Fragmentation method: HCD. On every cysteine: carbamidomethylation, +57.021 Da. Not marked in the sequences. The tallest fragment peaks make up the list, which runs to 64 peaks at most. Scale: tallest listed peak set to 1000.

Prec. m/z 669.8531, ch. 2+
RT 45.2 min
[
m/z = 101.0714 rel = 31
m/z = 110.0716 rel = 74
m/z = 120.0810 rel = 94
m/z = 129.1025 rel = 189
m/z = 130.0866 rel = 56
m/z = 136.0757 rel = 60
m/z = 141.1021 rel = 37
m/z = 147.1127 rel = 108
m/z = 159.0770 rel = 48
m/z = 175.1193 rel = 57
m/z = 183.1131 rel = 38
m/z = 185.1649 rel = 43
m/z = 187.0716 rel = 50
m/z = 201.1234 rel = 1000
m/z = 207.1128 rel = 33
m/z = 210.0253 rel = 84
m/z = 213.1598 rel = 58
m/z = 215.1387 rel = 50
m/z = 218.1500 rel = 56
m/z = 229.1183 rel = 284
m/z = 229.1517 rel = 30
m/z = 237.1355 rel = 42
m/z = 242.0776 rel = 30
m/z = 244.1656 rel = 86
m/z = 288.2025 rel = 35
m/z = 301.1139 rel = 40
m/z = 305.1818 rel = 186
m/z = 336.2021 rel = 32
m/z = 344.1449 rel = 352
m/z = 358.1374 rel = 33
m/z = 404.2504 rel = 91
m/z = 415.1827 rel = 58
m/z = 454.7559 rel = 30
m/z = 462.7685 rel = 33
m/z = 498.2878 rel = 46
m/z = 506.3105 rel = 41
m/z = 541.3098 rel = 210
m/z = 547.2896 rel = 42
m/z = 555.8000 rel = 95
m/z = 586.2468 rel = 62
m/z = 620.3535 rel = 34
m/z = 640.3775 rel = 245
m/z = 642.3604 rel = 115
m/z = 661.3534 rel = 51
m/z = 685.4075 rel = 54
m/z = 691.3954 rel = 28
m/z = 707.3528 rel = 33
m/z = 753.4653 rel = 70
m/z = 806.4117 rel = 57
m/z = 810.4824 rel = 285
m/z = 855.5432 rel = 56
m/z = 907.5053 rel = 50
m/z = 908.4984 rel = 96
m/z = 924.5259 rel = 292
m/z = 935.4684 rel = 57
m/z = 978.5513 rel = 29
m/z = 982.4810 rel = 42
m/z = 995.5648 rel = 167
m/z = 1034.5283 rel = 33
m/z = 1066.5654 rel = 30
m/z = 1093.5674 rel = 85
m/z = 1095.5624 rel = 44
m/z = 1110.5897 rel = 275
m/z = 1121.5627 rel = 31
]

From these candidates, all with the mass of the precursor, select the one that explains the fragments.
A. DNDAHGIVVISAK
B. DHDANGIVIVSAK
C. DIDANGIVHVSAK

C. Count the b and y ions that match: 5 for A, 7 for B and 20 for C.

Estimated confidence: very high, 99%
Explained peaks:
110.0716  Imm-H
129.1025  y1-H2O
130.0866  y1-NH3
147.1127  y1
159.0770  internal-SA
185.1649  internal-IV-CO
187.0716  internal-DA
201.1234  a2
213.1598  internal-IV
218.1500  y2
229.1183  b2
237.1355  internal-VH
301.1139  internal-DAN
305.1818  y3
336.2021  internal-VHV
344.1449  b3
358.1374  internal-DANG
404.2504  y4
415.1827  b4
462.7685  y9++
498.2878  y10++
541.3098  y5
547.2896  y11-NH3++
555.8000  y11++
586.2468  b6
640.3775  y6
753.4653  y7
810.4824  y8
907.5053  y9-NH3
924.5259  y9
995.5648  y10
1034.5283  b10
1093.5674  y11-NH3
1110.5897  y11
1121.5627  b11